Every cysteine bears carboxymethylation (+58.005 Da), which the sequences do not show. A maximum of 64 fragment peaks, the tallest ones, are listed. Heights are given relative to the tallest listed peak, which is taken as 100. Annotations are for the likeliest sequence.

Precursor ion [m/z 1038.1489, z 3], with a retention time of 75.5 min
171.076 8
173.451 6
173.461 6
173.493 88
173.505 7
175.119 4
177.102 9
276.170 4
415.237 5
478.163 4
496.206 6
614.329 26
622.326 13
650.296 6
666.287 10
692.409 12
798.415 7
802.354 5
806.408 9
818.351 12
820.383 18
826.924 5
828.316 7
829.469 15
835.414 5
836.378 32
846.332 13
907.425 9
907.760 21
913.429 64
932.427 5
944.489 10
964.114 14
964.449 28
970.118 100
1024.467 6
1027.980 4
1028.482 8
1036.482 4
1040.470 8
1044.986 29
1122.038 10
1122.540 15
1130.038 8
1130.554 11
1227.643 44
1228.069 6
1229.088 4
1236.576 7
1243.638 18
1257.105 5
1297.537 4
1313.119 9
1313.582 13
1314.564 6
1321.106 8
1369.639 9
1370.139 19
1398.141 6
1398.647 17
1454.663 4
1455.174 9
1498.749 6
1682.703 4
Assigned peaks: y1+ at 175.119; y2+ at 276.170; y6+ at 692.409; y7+ at 829.469; y7++ at 415.237; y8+ at 944.489; y11+ at 1227.643; y11++ at 614.329; y14+ at 1498.749; y15++ at 806.408; y22++ at 1122.038; y24++ at 1228.069; y26++ at 1313.119; y27++ at 1369.639; y28++ at 1398.141; y29++ at 1454.663; y29+++ at 970.118; b11+ at 1040.470; y20-H2O++ at 1027.980; y20-NH3++ at 1028.482; a2+ at 177.102; internal P(ox)P(ox)GPD at 496.206; y22++ isotope at 1122.540; y27++ isotope at 1370.139; y28++ isotope at 1398.647; y29++ isotope at 1455.174
Candidate peptides:
* GFP(ox)GP(ox)P(ox)GPDGLP(ox)GSM(ox)GP(ox)P(ox)GTPSVDHGFLVTR	25%
* GFP(ox)GPP(ox)GP(ox)DGLP(ox)GSM(ox)GP(ox)P(ox)GTPSVDHGFLVTR	5%
Observed mass: 3111.425 Da

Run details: The sample under study is from Sus scrofa. The sample: material: small intestinal submucosa; treatment: decellularized (commercial). Digestion: trypsin. For these measurements the instrument was Orbitrap Fusion.